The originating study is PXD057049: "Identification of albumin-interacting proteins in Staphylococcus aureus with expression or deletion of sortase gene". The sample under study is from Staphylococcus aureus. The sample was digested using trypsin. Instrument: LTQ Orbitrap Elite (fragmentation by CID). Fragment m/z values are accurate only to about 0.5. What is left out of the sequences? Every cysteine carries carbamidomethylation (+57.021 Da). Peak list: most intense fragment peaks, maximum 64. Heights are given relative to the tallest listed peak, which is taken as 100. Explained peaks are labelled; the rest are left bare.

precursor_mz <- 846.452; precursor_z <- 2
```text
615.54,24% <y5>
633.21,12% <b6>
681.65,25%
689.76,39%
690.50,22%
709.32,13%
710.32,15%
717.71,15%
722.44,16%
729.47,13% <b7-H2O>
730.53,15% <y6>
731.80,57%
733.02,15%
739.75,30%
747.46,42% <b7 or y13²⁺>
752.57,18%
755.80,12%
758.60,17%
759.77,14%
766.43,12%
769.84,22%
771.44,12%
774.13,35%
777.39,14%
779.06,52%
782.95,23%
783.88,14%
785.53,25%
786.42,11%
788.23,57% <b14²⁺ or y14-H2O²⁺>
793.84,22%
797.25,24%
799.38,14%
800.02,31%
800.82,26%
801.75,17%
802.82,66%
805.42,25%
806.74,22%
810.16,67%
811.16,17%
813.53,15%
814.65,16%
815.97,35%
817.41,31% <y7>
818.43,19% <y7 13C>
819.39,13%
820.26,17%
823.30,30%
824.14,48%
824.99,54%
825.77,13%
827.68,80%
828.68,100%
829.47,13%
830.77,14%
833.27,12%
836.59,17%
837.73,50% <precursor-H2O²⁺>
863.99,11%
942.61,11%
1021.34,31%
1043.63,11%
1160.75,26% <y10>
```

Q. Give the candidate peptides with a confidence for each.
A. VVDFATNKSDREVLV
Probability: 99%
Other possibilities: none found

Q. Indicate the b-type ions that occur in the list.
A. b6.